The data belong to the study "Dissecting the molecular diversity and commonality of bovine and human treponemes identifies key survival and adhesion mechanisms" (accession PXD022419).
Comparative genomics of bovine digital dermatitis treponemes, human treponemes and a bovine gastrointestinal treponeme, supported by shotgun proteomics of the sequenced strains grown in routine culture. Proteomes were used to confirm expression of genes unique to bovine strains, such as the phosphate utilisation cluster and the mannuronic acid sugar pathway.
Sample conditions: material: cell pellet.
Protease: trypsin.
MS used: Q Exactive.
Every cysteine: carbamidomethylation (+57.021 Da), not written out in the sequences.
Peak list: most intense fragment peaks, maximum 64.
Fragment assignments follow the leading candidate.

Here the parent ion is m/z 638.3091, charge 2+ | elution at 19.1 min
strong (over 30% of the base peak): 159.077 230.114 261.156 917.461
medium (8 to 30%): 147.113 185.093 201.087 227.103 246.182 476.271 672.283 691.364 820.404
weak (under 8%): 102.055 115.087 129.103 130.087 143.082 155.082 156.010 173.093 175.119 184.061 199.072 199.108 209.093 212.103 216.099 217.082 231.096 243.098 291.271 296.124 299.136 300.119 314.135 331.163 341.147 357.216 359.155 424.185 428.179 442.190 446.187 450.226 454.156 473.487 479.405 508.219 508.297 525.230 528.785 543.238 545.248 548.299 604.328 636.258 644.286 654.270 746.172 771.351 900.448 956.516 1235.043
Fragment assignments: 147.113 [y1]; 246.182 [y2]; 476.271 [y4]; 604.328 [y5]; 691.364 [y6]; 820.404 [y7]; 917.461 [y8]; 159.077 [b2]; 230.114 [b3]; 359.155 [b4]; 672.283 [b7]; 129.103 [y1-18]; 130.087 [y1-17]; 357.216 [y3-18]; 450.226 [y8-18^2+]; 212.103 [b3-18]; 341.147 [b4-18]; 654.270 [b7-18]; 331.163 [a4]; 644.286 [a7]; 115.087 [internal-AA-28]; 143.082 [internal-AA]; 173.093 [internal-AE-28]; 199.072 [internal-ES-18]; 199.108 [internal-EP-28]; 201.087 [internal-AE]; 209.093 [internal-EP-18]; 216.099 [internal-SQ]; 217.082 [internal-ES]; 227.103 [internal-EP]; 231.096 [internal-TE]; 296.124 [internal-PES-18]; 314.135 [internal-PES]; 446.187 [internal-ESQT]; 543.238 [internal-PESQT]; 102.055 [immonium E]
Likeliest peptide: SAAEPESQTEVK - confident, 99%
Modifications: none | Chemical formula: C52H86N14O23 | Theoretical neutral mass: 1274.5990 Da | Error: +3.6 ppm | Cleavages seen: 9 of 11 | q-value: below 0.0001 | Source protein: P-type Cu(+) transporter (HMPREF9195_02061, A0AA87TE69)